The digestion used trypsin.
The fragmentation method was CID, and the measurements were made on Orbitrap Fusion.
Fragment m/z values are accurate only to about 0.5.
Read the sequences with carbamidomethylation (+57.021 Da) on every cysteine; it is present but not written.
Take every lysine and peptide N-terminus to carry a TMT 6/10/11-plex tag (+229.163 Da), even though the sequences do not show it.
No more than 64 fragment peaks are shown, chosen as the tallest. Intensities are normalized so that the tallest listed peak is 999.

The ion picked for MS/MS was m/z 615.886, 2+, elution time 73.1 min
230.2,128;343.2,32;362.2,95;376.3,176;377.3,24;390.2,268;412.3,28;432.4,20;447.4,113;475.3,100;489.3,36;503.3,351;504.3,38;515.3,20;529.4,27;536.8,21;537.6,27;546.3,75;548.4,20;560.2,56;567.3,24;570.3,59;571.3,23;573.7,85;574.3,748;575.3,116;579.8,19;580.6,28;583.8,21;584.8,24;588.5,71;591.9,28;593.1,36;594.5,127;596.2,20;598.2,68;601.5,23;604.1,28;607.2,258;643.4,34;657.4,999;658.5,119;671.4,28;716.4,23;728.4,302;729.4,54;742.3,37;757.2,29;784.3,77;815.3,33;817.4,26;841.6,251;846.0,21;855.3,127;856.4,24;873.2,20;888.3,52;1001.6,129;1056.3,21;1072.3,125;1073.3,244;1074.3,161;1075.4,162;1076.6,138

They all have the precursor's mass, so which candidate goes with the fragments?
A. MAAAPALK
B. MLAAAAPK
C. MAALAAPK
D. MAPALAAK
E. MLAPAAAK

Which one? A, MAAAPALK. Count of matched b and y ions: 11 for A, 4 for B, 5 for C, 6 for D and 6 for E.

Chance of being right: 99%
Explained peaks:
376.3	y1
489.3	y2
560.2	y3
657.4	y4
728.4	y5
503.3	b3
574.3	b4
671.4	b5
742.3	b6
855.3	b7
475.3	a3
546.3	a4
607.2	precursor-18^2
377.3	y1+i
504.3	b3+i
575.3	b4+i
658.5	y4+i
729.4	y5+i
856.4	b7+i